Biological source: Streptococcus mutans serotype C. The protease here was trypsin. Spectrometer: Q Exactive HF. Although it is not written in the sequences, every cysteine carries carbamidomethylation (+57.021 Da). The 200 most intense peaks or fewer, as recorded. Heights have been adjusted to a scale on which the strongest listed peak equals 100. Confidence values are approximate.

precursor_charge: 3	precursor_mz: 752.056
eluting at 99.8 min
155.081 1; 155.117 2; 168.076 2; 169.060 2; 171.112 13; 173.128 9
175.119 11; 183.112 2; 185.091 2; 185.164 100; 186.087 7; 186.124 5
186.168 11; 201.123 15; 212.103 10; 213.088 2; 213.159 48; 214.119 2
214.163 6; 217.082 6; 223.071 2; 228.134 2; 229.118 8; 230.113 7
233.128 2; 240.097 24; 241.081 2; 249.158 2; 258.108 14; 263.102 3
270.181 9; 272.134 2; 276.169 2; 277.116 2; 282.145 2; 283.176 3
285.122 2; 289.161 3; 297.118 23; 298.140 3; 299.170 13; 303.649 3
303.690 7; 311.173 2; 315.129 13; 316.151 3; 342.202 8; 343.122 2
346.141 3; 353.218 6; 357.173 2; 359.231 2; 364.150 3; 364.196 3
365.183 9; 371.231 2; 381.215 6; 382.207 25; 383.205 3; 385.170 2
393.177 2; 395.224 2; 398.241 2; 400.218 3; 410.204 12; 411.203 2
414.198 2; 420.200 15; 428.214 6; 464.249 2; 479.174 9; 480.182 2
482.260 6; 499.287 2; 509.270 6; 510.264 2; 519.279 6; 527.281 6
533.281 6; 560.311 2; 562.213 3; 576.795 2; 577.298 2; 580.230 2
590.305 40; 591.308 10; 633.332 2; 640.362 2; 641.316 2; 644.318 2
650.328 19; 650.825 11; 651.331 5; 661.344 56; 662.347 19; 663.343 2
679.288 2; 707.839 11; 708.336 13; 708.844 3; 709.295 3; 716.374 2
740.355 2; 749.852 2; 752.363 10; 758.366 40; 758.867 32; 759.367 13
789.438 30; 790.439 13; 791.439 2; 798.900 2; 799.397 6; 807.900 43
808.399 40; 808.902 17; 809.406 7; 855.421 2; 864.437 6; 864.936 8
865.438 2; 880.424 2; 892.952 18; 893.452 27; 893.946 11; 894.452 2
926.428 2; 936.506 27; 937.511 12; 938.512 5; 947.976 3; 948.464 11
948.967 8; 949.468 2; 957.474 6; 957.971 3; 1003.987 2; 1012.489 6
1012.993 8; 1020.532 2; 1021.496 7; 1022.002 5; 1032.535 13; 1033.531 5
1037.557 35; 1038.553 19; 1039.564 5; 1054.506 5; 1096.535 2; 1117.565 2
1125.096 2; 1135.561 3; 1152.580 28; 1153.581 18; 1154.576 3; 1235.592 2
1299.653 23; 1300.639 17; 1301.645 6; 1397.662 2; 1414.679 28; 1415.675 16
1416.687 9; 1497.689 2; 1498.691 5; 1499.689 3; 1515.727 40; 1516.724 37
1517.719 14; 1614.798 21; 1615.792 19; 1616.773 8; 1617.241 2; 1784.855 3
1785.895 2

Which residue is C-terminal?
R, that is, arginine.

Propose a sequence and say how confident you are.
#1 LVEQGIVTDFDTFKAGIMNR (confidence 99%)

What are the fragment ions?
| m/z | ion |
|---|---|
| 175.12 | y1 |
| 289.16 | y2 |
| 420.20 | y3 |
| 533.28 | y4 |
| 590.31 | y5 |
| 661.34 | y6 |
| 789.44 | y7 |
| 395.22 | y7++ |
| 936.51 | y8 |
| 1037.56 | y9 |
| 519.28 | y9++ |
| 1152.58 | y10 |
| 576.80 | y10++ |
| 1299.65 | y11 |
| 650.33 | y11++ |
| 1414.68 | y12 |
| 707.84 | y12++ |
| 1515.73 | y13 |
| 758.37 | y13++ |
| 1614.80 | y14 |
| 807.90 | y14++ |
| 864.44 | y15++ |
| 892.95 | y16++ |
| 1021.50 | y18++ |
| 213.16 | b2 |
| 342.20 | b3 |
| 527.28 | b5 |
| 640.36 | b6 |
| 272.13 | y2-NH3 |
| 644.32 | y6-NH3 |
| 1020.53 | y9-NH3 |
| 1135.56 | y10-NH3 |
| 641.32 | y11-H2O++ |
| 1397.66 | y12-NH3 |
| 1498.69 | y13-NH3 |
| 749.85 | y13-NH3++ |
| 798.90 | y14-H2O++ |
| 947.98 | y17-H2O++ |
| 948.46 | y17-NH3++ |
| 1012.49 | y18-H2O++ |
| 509.27 | b5-H2O |
| 1300.64 | b12-H2O |
| 185.16 | a2 |
| 499.29 | a5 |
| 171.11 | int. GI |
| 173.13 | int. VT-CO |
| 183.11 | int. VT-H2O |
| 186.09 | int. QG |
| 201.12 | int. VT |
| 217.08 | int. TD |
| 229.12 | int. VE |
| 230.11 | int. EQ-CO |
| 240.10 | int. EQ-H2O |
| 258.11 | int. EQ |
| 263.10 | int. DF |
| 270.18 | int. GIV |
| 276.17 | int. FK |
| 297.12 | int. EQG-H2O |
| 298.14 | int. VTD-H2O |
| 299.17 | int. QGI |
| 315.13 | int. EQG |
| 316.15 | int. VTD |
| 346.14 | int. TDF-H2O |
| 357.17 | int. VEQ |
| 364.15 | int. TDF |
| 371.23 | int. GIVT |
| 398.24 | int. QGIV |
| 414.20 | int. VEQG |
| 428.21 | int. EQGI |
| 479.17 | int. TDFD |
| 186.17 | a2 M+1 |
| 214.16 | b2 M+1 |
| 480.18 | int. TDFD M+1 |
| 577.30 | y10++ M+1 |
| 591.31 | y5 M+1 |
| 650.83 | y11++ M+1 |
| 651.33 | y11++ M+2 |
| 662.35 | y6 M+1 |
| 708.34 | y12++ M+1 |
| 708.84 | y12++ M+2 |
| 758.87 | y13++ M+1 |
| 759.37 | y13++ M+2 |
| 790.44 | y7 M+1 |
| 791.44 | y7 M+2 |
| 808.40 | y14++ M+1 |
| 808.90 | y14++ M+2 |
| 809.41 | y14++ M+3 |
| 864.94 | y15++ M+1 |
| 865.44 | y15++ M+2 |
| 893.45 | y16++ M+1 |
| 893.95 | y16++ M+2 |
| 894.45 | y16++ M+3 |
| 937.51 | y8 M+1 |
| 938.51 | y8 M+2 |
| 948.97 | y17-NH3++ M+1 |
| 949.47 | y17-NH3++ M+2 |
| 1012.99 | y18-H2O++ M+1 |
| 1022.00 | y18++ M+1 |
| 1038.55 | y9 M+1 |
| 1039.56 | y9 M+2 |
| 1153.58 | y10 M+1 |
| 1154.58 | y10 M+2 |
| 1301.65 | b12-H2O M+1 |
| 1415.68 | y12 M+1 |
| 1416.69 | y12 M+2 |
| 1499.69 | y13-NH3 M+1 |
| 1516.72 | y13 M+1 |
| 1517.72 | y13 M+2 |
| 1615.79 | y14 M+1 |